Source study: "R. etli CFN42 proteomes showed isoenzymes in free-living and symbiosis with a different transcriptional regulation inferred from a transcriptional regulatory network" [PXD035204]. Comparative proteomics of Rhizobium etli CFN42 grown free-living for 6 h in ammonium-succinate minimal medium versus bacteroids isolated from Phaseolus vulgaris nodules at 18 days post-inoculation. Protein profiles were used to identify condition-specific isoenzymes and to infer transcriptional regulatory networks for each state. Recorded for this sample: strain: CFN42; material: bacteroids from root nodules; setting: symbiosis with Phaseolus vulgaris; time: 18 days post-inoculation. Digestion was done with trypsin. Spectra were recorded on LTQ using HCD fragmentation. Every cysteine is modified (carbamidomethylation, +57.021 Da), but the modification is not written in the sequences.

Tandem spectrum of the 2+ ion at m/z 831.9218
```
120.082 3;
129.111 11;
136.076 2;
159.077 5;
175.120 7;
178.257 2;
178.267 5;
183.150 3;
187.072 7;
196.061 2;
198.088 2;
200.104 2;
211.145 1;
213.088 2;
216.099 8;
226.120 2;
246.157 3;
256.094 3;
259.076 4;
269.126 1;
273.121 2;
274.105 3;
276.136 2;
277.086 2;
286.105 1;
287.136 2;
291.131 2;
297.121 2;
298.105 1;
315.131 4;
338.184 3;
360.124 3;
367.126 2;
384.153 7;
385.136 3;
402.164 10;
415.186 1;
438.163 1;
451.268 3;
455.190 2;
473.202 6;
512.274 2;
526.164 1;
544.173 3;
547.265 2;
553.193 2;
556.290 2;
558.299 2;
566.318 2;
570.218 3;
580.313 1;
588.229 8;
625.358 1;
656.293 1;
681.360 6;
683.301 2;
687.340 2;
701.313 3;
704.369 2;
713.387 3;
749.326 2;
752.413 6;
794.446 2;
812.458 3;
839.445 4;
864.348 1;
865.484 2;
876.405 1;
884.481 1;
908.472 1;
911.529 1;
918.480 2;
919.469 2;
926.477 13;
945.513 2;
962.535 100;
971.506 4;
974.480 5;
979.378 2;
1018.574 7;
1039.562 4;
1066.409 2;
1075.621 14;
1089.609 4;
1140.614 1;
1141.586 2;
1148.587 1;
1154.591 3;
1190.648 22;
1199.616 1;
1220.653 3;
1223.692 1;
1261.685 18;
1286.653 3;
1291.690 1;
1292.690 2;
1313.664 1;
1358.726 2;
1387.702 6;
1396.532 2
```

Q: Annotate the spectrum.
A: 136.076 -> imm Y; 159.077 -> a2; 175.120 -> y1; 183.150 -> internal IP-CO; 187.072 -> b2; 198.088 -> internal SQ-H2O; 200.104 -> internal QA; 211.145 -> internal IP; 216.099 -> internal SQ; 256.094 -> b3-H2O; 269.126 -> internal ASQ-H2O; 274.105 -> b3; 287.136 -> internal ASQ; 315.131 -> internal QAD; 338.184 -> y2; 384.153 -> b4-H2O; 385.136 -> b4-NH3; 402.164 -> b4; 451.268 -> y3; 455.190 -> b5-H2O; 473.202 -> b5; 512.274 -> internal PAITE; 570.218 -> b6-H2O; 580.313 -> y4; 588.229 -> b6; 625.358 -> internal PAITEI; 681.360 -> y5; 683.301 -> b7-H2O; 701.313 -> b7; 794.446 -> y6; 865.484 -> y7; 945.513 -> y8-NH3; 962.535 -> y8; 1075.621 -> y9; 1190.648 -> y10; 1261.685 -> y11

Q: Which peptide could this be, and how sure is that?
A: DASQADIPAITEIYR
How sure: 0.99
Runners-up: -